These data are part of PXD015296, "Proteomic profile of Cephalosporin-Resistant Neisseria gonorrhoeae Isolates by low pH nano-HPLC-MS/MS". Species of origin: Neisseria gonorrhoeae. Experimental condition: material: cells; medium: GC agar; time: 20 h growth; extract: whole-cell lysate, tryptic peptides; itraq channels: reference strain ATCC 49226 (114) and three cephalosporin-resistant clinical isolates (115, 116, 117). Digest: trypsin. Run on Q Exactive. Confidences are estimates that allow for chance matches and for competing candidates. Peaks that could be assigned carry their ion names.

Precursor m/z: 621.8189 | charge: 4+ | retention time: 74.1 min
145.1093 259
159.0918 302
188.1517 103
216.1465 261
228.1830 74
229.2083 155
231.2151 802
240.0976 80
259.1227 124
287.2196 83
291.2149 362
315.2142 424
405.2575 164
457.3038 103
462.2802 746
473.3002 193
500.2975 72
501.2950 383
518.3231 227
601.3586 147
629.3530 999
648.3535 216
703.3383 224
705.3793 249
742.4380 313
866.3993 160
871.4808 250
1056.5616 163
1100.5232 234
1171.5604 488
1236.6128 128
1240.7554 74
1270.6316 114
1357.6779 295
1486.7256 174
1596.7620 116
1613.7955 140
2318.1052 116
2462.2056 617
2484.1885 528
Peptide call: no confident match
Observed mass: 2483.246 Da